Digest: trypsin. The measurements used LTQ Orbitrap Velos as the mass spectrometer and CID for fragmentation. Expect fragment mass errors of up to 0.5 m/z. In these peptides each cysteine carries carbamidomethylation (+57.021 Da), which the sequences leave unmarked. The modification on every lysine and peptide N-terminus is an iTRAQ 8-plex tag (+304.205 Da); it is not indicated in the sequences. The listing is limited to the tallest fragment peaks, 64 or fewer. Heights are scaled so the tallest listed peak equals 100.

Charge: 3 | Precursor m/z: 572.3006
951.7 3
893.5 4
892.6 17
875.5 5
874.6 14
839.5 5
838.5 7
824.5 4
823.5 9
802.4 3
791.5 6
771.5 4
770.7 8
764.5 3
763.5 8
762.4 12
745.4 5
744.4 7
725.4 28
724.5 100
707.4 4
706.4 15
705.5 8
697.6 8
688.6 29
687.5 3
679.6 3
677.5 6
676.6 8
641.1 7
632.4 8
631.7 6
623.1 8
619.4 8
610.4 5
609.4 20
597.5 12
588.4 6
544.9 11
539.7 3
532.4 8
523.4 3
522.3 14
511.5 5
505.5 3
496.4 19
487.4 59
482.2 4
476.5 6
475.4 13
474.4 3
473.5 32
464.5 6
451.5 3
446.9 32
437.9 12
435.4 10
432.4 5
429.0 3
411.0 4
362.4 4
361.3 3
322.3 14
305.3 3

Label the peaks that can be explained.
m/z 322.3: y2
m/z 435.4: y3
m/z 522.3: y4
m/z 609.4: y5
m/z 724.5: y6
m/z 823.5: y7
m/z 362.4: b1
m/z 475.4: b2
m/z 532.4: b3
m/z 619.4: b4
m/z 676.6: b5
m/z 791.5: b6
m/z 892.6: b7
m/z 446.9: b7^2
m/z 496.4: b8^2
m/z 597.5: b10^2
m/z 697.6: b12^2
m/z 706.4: y6-H2O
m/z 874.6: b7-H2O
m/z 437.9: b7-H2O^2
m/z 487.4: b8-H2O^2
m/z 544.9: b9-H2O^2
m/z 688.6: b12-H2O^2
m/z 523.4: y4 iso1
m/z 610.4: y5 iso1
m/z 725.4: y6 iso1
m/z 824.5: y7 iso1
m/z 875.5: b7-H2O iso1
m/z 893.5: b7 iso1

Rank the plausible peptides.
GLGSGDTVDSSIFR, confident